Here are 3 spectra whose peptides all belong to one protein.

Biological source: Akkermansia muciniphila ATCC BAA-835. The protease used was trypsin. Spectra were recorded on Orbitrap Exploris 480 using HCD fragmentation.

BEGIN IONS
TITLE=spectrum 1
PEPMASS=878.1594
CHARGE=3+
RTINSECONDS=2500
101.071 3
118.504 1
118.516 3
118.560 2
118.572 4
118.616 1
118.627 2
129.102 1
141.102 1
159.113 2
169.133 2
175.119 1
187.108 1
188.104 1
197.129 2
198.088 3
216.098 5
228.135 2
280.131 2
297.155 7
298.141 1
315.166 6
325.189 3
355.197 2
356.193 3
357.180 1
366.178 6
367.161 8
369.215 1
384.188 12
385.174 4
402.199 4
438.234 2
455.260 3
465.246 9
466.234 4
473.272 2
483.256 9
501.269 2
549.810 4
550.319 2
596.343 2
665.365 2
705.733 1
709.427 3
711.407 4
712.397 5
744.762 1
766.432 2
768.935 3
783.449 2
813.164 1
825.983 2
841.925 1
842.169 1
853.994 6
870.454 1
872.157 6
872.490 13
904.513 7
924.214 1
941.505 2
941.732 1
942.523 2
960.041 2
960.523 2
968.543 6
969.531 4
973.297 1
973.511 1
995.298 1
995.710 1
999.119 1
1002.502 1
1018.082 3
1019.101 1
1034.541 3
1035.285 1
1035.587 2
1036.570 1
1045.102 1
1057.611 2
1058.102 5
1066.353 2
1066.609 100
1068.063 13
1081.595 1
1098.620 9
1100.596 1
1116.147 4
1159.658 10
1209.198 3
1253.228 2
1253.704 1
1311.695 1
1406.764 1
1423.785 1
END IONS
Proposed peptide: QSVSVPVQTGILPIDAMIPIGRGQR, probability 0.99
Explained peaks: a1+ at 101.071, internal-SV-CO at 159.113, internal-VP-CO at 169.133, y1+ at 175.119, internal-SV at 187.108, a2+ at 188.104, internal-VP at 197.129, b2-H2O+ at 198.088, b2+ at 216.098, internal-VQ at 228.135, b3-H2O+ at 297.155, b3-NH3+ at 298.141, b3+ at 315.166, internal-PVQ at 325.189, b4-H2O+ at 384.188, b4-NH3+ at 385.174, b4+ at 402.199, a5+ at 473.272, b5-H2O+ at 483.256, b5+ at 501.269, y10++ at 549.810, internal-PVQTGI at 596.343, y13++ at 712.397, y7-NH3+ at 766.432, y14++ at 768.935, y7+ at 783.449, y16++ at 853.994, prec-H2O+++ at 872.157, prec-NH3+++ at 872.490, y17++ at 904.513, y18-NH3++ at 960.041, y18++ at 968.543, y19++ at 1018.082, y20-H2O++ at 1057.611, y20-NH3++ at 1058.102, y20++ at 1066.609, y10-NH3+ at 1081.595, y10+ at 1098.620, y21++ at 1116.147, y22++ at 1159.658, y23++ at 1209.198, y13-NH3+ at 1406.764, y13+ at 1423.785

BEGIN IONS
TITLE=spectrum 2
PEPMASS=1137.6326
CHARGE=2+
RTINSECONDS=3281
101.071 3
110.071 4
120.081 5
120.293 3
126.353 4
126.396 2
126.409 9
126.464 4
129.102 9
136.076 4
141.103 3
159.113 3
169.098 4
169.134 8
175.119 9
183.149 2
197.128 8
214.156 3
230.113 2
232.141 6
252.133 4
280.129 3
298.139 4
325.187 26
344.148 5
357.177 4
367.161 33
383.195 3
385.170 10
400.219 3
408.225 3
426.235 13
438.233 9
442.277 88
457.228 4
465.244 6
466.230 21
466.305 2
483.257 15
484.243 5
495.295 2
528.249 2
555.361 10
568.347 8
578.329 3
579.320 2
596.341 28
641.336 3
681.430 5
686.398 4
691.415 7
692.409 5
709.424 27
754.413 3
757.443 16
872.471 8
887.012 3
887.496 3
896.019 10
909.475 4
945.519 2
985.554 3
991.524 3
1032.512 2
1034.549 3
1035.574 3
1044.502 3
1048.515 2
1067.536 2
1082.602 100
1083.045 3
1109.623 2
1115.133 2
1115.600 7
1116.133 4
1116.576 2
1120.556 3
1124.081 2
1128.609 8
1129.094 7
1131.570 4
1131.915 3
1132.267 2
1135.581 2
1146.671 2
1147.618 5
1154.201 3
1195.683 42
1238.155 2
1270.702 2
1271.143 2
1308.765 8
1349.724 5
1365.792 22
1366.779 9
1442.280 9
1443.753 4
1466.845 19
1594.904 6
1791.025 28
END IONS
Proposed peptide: [Gln->pyro-Glu]-QSVSVPVQTGILPIDAMIPIGR, probability 0.99
Explained peaks: immonium Q at 101.071, internal-VP-CO at 169.134, y1+ at 175.119, internal-VP at 197.128, internal-QT at 230.113, y2+ at 232.141, b3-H2O+ at 280.129, b3+ at 298.139, internal-PVQ at 325.187, a4+ at 357.177, b4-H2O+ at 367.161, b4+ at 385.170, internal-QTGI at 400.219, internal-PVQT at 426.235, y4+ at 442.277, b5-H2O+ at 466.230, internal-PVQTG at 483.257, b5+ at 484.243, internal-PIDAM at 528.249, y5+ at 555.361, internal-PVQTGI at 596.341, internal-PIDAMI at 641.336, y6+ at 686.398, y7+ at 757.443, y8+ at 872.471, y17-H2O++ at 887.012, y17-NH3++ at 887.496, y17++ at 896.019, b9+ at 909.475, y9+ at 985.554, y10+ at 1082.602, prec-H2O++ at 1128.609, y11+ at 1195.683, y12+ at 1308.765, y13+ at 1365.792, y14+ at 1466.845, y15+ at 1594.904, y17+ at 1791.025

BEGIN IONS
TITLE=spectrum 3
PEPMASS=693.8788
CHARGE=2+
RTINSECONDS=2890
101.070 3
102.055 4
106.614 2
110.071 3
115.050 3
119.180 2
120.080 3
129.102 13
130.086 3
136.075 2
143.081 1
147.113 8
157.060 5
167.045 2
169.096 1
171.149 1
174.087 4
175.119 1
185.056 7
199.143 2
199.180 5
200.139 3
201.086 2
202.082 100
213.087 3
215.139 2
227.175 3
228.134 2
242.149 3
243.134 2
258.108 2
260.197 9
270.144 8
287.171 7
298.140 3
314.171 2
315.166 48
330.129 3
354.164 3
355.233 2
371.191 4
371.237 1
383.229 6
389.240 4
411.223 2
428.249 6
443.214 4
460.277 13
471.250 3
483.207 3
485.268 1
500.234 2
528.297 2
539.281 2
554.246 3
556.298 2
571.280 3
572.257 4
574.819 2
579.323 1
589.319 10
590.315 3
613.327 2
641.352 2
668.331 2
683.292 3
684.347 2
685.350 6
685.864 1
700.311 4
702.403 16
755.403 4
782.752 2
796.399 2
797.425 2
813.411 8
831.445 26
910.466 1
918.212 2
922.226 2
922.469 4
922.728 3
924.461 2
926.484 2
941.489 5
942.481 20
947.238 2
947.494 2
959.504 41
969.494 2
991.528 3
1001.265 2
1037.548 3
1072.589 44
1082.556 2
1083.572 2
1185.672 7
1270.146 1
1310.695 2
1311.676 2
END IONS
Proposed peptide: SNILQELEAEIK, probability 0.99
Explained peaks: immonium Q at 101.070, immonium E at 102.055, y1-H2O+ at 129.102, y1-NH3+ at 130.086, y1+ at 147.113, a2+ at 174.087, b2-NH3+ at 185.056, internal-IL-CO at 199.180, internal-NI-CO at 200.139, internal-EA at 201.086, b2+ at 202.082, internal-EL-CO at 215.139, internal-IL at 227.175, internal-NI at 228.134, internal-LQ at 242.149, internal-EL at 243.134, internal-QE at 258.108, y2+ at 260.197, a3+ at 287.171, b3-NH3+ at 298.140, internal-LEA at 314.171, b3+ at 315.166, internal-EAE at 330.129, internal-ILQ at 355.233, internal-LQE at 371.191, y3+ at 389.240, b4-NH3+ at 411.223, b4+ at 428.249, internal-ELEA at 443.214, y4+ at 460.277, y8-H2O++ at 471.250, internal-QELE at 500.234, b5-NH3+ at 539.281, y5+ at 589.319, y11-H2O++ at 641.352, b6-NH3+ at 668.331, b6+ at 685.350, y6+ at 702.403, y7+ at 831.445, y8-H2O+ at 941.489, y8-NH3+ at 942.481, y8+ at 959.504, y9+ at 1072.589, y10+ at 1185.672

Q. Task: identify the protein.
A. ATP synthase subunit alpha (atpA, B2UNX6).

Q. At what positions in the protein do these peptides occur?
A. SNILQELEAEIK (2-13), QSVSVPVQTGILPIDAMIPIGR (136-157), QSVSVPVQTGILPIDAMIPIGRGQR (136-160).

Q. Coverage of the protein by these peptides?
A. 7% (37 of 510 residues).